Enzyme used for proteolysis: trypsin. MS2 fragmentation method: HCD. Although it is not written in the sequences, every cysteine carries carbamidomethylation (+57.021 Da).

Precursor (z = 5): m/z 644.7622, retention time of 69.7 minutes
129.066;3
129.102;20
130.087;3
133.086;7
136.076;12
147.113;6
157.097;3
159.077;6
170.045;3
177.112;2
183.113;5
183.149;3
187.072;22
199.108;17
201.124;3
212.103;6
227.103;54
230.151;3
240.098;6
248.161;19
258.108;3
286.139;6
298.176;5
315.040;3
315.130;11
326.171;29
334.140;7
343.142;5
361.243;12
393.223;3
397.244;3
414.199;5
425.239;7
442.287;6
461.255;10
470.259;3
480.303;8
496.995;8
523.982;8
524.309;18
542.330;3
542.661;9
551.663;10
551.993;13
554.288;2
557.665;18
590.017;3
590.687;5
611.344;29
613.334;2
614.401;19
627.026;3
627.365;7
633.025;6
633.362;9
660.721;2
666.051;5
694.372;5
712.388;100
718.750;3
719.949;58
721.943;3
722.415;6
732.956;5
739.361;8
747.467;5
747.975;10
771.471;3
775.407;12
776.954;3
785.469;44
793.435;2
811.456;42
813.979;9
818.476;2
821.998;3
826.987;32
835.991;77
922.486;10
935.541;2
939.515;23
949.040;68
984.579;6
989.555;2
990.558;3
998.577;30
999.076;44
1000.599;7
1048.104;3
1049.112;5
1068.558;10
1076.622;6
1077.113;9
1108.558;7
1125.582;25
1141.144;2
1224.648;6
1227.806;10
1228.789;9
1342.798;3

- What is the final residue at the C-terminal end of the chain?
  That is lysine (K).

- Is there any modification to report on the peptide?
  No reportable modification.

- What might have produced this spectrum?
  KVVGKFSIRLVPNMTPEVVGEQVTSYLTK, probability 99%

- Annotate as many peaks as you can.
  y(1)-H2O at 129.102, y(1)-NH3 at 130.087, imm Y at 136.076, y(1) at 147.113, internal-VG at 157.097, internal-GE-CO at 159.077, internal-SI-H2O at 183.113, internal-GE at 187.072, internal-TP at 199.108, internal-SI at 201.124, internal-PN at 212.103, internal-PE at 227.103, y(2)-H2O at 230.151, internal-EQ-H2O at 240.098, y(2) at 248.161, internal-EQ at 258.108, internal-VGE at 286.139, internal-GEQ at 315.130, internal-PEV at 326.171, internal-PNM at 343.142, y(3) at 361.243, internal-VGEQ at 414.199, internal-PEVV at 425.239, b(12)+++ at 442.287, y(8)-H2O++ at 461.255, y(8)++ at 470.259, b(13)+++ at 480.303, b(14)+++ at 523.982, y(4) at 524.309, y(10)-H2O++ at 554.288, b(15)+++ at 557.665, b(16)+++ at 590.017, y(5) at 611.344, b(11)++ at 614.401, b(17)+++ at 633.025, b(17)+++ M+1 at 633.362, b(18)+++ at 666.051, y(6)-H2O at 694.372, y(6) at 712.388, b(13)++ at 719.949, y(14)++ at 775.407, b(14)-NH3++ at 776.954, b(14)++ at 785.469, y(7) at 811.456, b(15)-H2O++ at 826.987, b(15)++ at 835.991, y(8)-NH3 at 922.486, y(8) at 939.515, b(17)++ at 949.040, b(18)++ at 998.577, b(18)++ M+1 at 999.076, b(19)++ at 1048.104, y(9) at 1068.558, b(20)++ at 1076.622, y(10)-NH3 at 1108.558, y(10) at 1125.582, b(21)++ at 1141.144, y(11) at 1224.648

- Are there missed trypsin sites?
  3 missed, following K1, K5 and R9.